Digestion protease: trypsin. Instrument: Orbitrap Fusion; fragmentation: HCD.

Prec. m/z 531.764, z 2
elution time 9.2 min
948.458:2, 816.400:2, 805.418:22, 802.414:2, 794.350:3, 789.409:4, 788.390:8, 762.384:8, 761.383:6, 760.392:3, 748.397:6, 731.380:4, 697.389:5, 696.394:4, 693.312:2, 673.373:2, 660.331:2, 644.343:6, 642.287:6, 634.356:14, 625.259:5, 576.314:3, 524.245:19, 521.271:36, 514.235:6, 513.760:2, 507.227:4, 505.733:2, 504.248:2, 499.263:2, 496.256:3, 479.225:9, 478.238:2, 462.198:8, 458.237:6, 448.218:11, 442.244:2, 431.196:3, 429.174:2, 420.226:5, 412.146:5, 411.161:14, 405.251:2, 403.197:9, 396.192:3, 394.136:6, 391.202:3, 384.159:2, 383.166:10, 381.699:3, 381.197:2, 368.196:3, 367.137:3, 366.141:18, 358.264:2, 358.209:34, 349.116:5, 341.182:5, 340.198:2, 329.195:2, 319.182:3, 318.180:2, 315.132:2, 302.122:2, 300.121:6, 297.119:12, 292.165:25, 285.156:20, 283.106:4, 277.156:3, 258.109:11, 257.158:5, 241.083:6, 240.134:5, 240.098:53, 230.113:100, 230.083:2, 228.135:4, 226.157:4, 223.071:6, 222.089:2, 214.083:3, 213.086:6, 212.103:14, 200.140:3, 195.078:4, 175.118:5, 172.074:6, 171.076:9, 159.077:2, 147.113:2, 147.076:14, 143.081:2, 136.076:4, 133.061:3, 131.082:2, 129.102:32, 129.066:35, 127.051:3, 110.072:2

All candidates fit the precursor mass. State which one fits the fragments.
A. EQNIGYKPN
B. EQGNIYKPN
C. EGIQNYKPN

B, peptide EQGNIYKPN. Matched b and y ions by option: 6 for A, 10 for B and 4 for C.

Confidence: 99%
Ion assignments: 133.061 -> y1+, 230.113 -> y2+, 358.209 -> y3+, 521.271 -> y4+, 634.356 -> y5+, 748.397 -> y6+, 805.418 -> y7+, 258.109 -> b2+, 315.132 -> b3+, 429.174 -> b4+, 212.103 -> y2-H2O+, 213.086 -> y2-NH3+, 340.198 -> y3-H2O+, 341.182 -> y3-NH3+, 504.248 -> y4-NH3+, 731.380 -> y6-NH3+, 788.390 -> y7-NH3+, 240.098 -> b2-H2O+, 241.083 -> b2-NH3+, 297.119 -> b3-H2O+, 411.161 -> b4-H2O+, 412.146 -> b4-NH3+, 524.245 -> b5-H2O+, 816.400 -> b7-NH3+, 172.074 -> int GN, 200.140 -> int NI-CO, 226.157 -> int KP, 228.135 -> int NI, 277.156 -> int IY, 285.156 -> int GNI, 292.165 -> int YK, 405.251 -> int IYK, 448.218 -> int GNIY, 136.076 -> imm Y